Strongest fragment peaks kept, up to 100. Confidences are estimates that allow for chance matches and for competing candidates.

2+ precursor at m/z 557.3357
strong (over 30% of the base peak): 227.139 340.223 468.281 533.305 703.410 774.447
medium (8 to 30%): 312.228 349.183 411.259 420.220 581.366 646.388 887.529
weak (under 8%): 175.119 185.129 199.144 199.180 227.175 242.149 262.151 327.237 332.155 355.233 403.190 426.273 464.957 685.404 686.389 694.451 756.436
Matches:
1. (ac)-ALLAGLLASSR	0.99
PTMs: acetylation on the N-terminus
Mass error: +1.3 ppm
Bond coverage: 9 of 10
Protein match: Azurocidin (AZU1, P20160)
Neutral mass: 1112.657 Da
Ion assignments: y1 (175.12), int LA (185.13), a2 (199.14), int LL-CO (199.18), b2 (227.14), int LL (227.18), int LAG (242.15), y2 (262.15), a3 (312.23), y3-NH3 (332.16), b3 (340.22), y3 (349.18), int LLAG (355.23), y4-NH3 (403.19), b4 (411.26), y4 (420.22), b5 (468.28), y5 (533.31), b6 (581.37), y6 (646.39), y7-H2O (685.40), y7-NH3 (686.39), b7 (694.45), y7 (703.41), y8-H2O (756.44), y8 (774.45), y9 (887.53)

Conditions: The specimen is from Homo sapiens. Dissociation method: HCD.